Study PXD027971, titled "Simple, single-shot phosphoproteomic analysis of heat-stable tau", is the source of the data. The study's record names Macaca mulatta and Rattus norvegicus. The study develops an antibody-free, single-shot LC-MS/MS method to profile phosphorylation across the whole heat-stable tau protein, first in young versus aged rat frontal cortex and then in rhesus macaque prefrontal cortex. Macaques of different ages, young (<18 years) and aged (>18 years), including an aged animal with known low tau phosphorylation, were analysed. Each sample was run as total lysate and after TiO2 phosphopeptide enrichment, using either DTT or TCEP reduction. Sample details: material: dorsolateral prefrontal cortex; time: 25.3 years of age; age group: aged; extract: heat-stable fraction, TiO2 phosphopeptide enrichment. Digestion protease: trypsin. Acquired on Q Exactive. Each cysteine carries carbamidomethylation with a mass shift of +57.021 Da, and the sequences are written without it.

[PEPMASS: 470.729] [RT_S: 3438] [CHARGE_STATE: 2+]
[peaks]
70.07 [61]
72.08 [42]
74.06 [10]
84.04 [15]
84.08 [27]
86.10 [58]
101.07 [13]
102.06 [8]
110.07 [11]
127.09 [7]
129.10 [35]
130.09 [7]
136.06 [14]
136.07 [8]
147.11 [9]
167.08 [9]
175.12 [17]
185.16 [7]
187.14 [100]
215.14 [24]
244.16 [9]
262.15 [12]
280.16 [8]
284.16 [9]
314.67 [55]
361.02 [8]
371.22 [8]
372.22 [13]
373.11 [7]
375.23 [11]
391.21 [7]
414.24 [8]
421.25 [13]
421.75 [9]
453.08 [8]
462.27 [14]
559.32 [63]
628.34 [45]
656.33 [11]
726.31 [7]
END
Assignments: 70.07 -> imm. P; 74.06 -> a1; 86.10 -> imm. L/I; 175.12 -> y1; 187.14 -> a2; 215.14 -> b2; 262.15 -> y2; 280.16 -> y5^2+; 284.16 -> b3-H3PO4; 314.67 -> y6-H3PO4^2+; 371.22 -> y7-H3PO4^2+; 375.23 -> y3; 462.27 -> y4; 559.32 -> y5; 628.34 -> y6-H3PO4; 726.31 -> y6
Candidates, best first:
  TLS[Phospho]PSLSR (confidence 0.99)
Molecular formula: C36H66N11O16P
Calculated monoisotopic mass: 939.4427 Da
Explained intensity: 62%
Cleavages seen: 6 of 7
Protein: Unconventional myosin-XVIIIa (MYO18A, A0A5F8A5T5)
Residues: 2173-2180
Neutral mass: 939.443 Da